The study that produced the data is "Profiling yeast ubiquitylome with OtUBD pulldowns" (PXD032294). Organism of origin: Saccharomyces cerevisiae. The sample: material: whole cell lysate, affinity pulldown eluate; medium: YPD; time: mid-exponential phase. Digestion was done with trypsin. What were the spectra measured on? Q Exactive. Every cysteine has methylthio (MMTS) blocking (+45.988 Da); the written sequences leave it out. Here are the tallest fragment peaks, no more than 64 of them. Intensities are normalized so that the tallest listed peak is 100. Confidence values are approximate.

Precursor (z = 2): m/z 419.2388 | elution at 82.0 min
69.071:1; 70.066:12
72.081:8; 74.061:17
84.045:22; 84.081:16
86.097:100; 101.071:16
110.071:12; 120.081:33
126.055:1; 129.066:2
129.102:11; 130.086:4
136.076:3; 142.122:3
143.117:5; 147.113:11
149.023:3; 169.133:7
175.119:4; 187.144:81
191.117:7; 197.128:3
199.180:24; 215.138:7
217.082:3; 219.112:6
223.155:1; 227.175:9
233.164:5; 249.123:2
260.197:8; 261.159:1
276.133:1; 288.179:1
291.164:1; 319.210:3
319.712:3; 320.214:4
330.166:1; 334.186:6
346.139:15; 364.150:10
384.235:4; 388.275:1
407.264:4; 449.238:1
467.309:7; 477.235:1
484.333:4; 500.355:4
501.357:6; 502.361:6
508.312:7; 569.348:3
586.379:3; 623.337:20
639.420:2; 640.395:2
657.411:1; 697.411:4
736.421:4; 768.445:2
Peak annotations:
y1 +K: 147.11
y2 +I: 260.20
y3 +F: 407.26
y4 +T: 508.31
y5 +D: 623.34
y6 +L: 736.42
b2 +TL: 215.14
b3 +D: 330.17
y1-H2O: 129.10
y1-NH3: 130.09
b2-H2O: 197.13
a1: 74.06
a2: 187.14
int DT: 217.08
int FI-CO: 233.16
int TF: 249.12
int FI: 261.16
int DTF-H2O: 346.14
int DTF: 364.15
int LDTF: 477.24
imm. K-NH3: 84.08
imm. L/I: 86.10
imm. F: 120.08
Candidate sequences:
- TLDTFIK: 0.99
Mods: none; Calculated monoisotopic mass: 836.4644 Da; Precursor error: -1.6 ppm; Explained intensity: 63%; Protein match: Proteasome subunit alpha type-6 (PRE5, P40302); Position in protein: 175-181; Neutral mass: 836.463 Da